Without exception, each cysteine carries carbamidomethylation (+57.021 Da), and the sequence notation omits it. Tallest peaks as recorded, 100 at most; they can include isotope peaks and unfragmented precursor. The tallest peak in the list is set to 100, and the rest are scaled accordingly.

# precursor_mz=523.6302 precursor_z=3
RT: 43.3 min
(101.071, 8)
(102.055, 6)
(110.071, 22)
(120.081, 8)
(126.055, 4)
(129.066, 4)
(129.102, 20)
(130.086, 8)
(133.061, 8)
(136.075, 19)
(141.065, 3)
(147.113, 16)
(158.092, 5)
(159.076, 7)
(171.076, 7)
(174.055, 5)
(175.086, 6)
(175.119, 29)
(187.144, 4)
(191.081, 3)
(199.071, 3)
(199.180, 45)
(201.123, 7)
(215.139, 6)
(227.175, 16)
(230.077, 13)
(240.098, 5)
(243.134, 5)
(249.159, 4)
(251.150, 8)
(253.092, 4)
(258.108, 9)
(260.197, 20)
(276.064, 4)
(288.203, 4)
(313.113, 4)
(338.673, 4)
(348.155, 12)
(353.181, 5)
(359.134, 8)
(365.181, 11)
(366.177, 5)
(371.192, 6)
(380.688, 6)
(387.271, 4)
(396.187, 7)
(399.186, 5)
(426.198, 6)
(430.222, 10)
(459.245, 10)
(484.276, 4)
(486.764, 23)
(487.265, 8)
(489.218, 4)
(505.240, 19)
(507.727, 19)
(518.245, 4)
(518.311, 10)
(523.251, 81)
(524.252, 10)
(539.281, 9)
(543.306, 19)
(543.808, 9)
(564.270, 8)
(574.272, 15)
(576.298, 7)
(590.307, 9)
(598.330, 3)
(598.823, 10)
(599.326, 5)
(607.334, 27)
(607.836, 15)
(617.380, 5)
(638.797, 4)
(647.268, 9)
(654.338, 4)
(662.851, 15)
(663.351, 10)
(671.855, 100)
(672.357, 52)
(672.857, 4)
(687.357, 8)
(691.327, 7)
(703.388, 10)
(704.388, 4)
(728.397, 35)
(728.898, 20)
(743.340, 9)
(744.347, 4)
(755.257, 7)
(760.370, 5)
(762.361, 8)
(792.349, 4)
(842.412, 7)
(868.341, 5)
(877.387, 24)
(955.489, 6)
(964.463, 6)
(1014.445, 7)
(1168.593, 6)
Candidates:
* LLEQILVAENRDR: 99%
Modifications: none; Theoretical neutral mass: 1567.8682 Da; Share of listed intensity explained: 46%; Source protein: NAD(+) hydrolase SARM1 (SARM1, Q6SZW1); Precursor neutral mass: 1567.869 Da
Annotated peaks: 101.071 [immonium Q], 102.055 [immonium E], 158.092 [y1-NH3], 175.119 [y1], 199.180 [a2], 227.175 [b2], 353.181 [internal LEQ-H2O], 371.192 [internal LEQ], 380.688 [y6^2], 430.222 [y7^2], 484.276 [b4], 486.764 [y8^2], 487.265 [y8^2 isotope], 543.306 [y9^2], 543.808 [y9^2 isotope], 598.330 [y10-H2O^2], 598.823 [y10-NH3^2], 599.326 [y10-NH3^2 isotope], 607.334 [y10^2], 607.836 [y10^2 isotope], 662.851 [y11-H2O^2], 663.351 [y11-H2O^2 isotope], 671.855 [y11^2], 672.357 [y11^2 isotope], 672.857 [y11^2 2nd isotope], 728.397 [y12^2], 728.898 [y12^2 isotope], 743.340 [y6-NH3], 744.347 [y6-NH3 isotope], 760.370 [y6], 842.412 [y7-NH3], 955.489 [y8-NH3]

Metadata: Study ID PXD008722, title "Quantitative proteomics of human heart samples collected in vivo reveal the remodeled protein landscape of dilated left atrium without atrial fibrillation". This sample is of Homo sapiens origin. The digest was prepared with trypsin. How were the spectra acquired? On Q Exactive, using HCD.